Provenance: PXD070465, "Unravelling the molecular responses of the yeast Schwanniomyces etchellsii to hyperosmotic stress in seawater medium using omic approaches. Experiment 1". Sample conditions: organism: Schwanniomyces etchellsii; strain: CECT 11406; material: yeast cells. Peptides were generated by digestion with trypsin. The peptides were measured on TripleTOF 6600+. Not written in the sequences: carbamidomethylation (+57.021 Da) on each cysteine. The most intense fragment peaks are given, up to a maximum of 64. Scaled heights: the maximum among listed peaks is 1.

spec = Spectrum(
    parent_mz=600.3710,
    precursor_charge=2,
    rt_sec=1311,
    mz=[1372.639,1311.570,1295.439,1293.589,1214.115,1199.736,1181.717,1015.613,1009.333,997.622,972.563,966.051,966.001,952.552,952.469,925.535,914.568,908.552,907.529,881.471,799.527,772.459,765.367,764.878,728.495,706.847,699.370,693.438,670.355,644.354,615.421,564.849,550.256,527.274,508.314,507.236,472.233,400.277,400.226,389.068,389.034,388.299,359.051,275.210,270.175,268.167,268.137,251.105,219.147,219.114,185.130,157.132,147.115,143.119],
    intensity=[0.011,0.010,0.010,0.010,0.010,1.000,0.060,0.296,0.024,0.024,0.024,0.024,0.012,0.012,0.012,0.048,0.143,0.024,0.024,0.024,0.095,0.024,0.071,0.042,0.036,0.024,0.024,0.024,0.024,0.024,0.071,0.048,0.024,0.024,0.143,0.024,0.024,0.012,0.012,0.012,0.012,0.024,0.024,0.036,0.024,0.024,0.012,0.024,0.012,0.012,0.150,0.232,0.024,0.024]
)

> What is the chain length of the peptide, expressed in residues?
Its length is 11 residues.

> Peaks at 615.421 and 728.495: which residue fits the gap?
Observed 113.074, residue mass 113.084, matched to leucine or isoleucine (L/I).

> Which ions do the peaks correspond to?
147.115 y1 +K, 275.210 y2 +K, 388.299 y3 +I, 615.421 y5 +NL, 728.495 y6 +I, 799.527 y7 +A, 400.277 y7 2+, 914.568 y8 +D, 1015.613 y9 +T, 508.314 y9 2+, 564.849 y10 2+ +I, 185.130 b2 +AI, 472.233 b5 +TDA, 699.370 b7 +IN, 925.535 b9 +LI, 997.622 y9-H2O, 268.167 b3-H2O, 907.529 b9-H2O, 157.132 a2, 1199.736 precursor

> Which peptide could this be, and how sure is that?
AITDAINLIKK - high